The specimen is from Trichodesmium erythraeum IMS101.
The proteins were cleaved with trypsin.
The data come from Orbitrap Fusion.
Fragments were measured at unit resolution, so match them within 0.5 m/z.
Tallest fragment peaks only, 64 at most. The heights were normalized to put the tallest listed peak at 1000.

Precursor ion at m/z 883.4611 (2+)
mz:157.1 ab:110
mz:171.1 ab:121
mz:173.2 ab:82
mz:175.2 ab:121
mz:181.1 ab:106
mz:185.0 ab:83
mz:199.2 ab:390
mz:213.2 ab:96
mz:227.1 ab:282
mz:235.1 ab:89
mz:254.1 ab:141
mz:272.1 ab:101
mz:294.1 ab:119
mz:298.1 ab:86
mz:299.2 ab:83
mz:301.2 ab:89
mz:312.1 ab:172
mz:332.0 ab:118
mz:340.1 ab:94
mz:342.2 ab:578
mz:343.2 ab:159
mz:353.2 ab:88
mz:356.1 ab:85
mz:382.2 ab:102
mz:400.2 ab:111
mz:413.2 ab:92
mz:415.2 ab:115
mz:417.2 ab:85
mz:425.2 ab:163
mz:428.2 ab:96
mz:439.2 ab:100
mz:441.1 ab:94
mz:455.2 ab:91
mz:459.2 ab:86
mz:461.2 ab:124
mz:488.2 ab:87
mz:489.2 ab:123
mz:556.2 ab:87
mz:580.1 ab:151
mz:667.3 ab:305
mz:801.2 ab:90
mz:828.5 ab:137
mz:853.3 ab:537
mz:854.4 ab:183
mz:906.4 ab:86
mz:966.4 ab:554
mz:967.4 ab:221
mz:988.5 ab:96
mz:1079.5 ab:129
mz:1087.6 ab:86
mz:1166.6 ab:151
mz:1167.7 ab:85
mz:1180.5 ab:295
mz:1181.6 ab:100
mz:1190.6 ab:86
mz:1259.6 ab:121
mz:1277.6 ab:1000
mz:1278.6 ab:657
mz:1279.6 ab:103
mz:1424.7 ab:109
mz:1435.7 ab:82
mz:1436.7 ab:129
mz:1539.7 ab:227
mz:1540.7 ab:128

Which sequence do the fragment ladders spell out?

A neutral mass of 1764.908 Da follows from the precursor at m/z 883.4611 with charge 2+.

The y ions, taken from the C-terminus, build up from water plus a proton (19.018):
y1 175.2: +156.2 = R
y? 580.1: +404.9 = residues not identified by this step
y? 667.3: +87.2 = S
y? 853.3: +186.0 = W
y? 966.4: +113.1 = L/I
y? 1079.5: +113.1 = L/I
y? 1180.5: +101.0 = T
y? 1277.6: +97.1 = P
y? 1424.7: +147.1 = F
y? 1539.7: +115.0 = D
From: last y ion; to: whole peptide (MH+); difference: 226.2 = tentatively E + P, or L/I + L/I, order unknown

Starting from a proton (1.007), the b series reads from the N-terminus:
b2 227.1: +226.1 = tentatively E + P, or L/I + L/I, order unknown
b3 342.2: +115.1 = D
b4 489.2: +147.0 = F

Sequence with mass gaps: {226.1}DFPTLLWS{404.9}R. L = Leu or Ile.

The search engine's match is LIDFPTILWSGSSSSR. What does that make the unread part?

LI weighs 226.168, for the gap of 226.1.
GSSSS weighs 405.150, for the gap of 404.9.
The whole peptide comes to 1764.905 Da, against 1764.908 measured.

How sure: 99%
Assigned peaks:
y1-H2O 157.1
y1 175.2
a2 199.2
b2 227.1
b3 342.2
a4 461.2
b4 489.2
y6 580.1
y7 667.3
y8 853.3
y8 M+1 854.4
y9 966.4
y9 M+1 967.4
y10 1079.5
y11 1180.5
y11 M+1 1181.6
y12-H2O 1259.6
y12 1277.6
y12 M+1 1278.6
y13 1424.7
y14 1539.7
y14 M+1 1540.7